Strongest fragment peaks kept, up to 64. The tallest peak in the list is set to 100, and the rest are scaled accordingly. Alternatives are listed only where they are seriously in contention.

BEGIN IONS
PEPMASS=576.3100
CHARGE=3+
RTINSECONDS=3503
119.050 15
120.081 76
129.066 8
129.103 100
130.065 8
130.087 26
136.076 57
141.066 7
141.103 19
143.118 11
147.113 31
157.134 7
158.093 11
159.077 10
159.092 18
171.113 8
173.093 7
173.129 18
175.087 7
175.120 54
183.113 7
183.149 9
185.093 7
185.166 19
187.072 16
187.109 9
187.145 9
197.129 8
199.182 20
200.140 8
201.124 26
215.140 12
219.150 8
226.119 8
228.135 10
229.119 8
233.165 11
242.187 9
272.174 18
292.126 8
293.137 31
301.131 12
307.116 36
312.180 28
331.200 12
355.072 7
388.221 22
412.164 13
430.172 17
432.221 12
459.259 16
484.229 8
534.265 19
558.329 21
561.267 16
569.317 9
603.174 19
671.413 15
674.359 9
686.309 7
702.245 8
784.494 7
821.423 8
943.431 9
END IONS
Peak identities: 129.10 is y1-H2O, 147.11 is y1, 130.09 is y1-NH3, 388.22 is y4, 558.33 is y6, 459.26 is y5, 671.41 is y7, 331.20 is y3, 943.43 is b8, 242.19 is b2, 784.49 is y8
Peptide candidates: {"KIPDDC[Carbamidomethyl]DVLIVAGPSK": "99%"}
Modifications: carbamidomethylation on C6; Precursor error: +6.4 ppm; Intensity explained: 25%; Neutral mass: 1725.908 Da; Stretches of unproven order: K1-I2, P3-V8, P14-S15

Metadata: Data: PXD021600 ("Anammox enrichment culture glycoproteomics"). Organisms in this study: Candidatus Kuenenia stuttgartensis and Candidatus Brocadia sapporoensis. Sample details: material: enrichment culture biomass. Proteolysis: trypsin. Tandem mass spectra were obtained on Q Exactive by means of HCD fragmentation.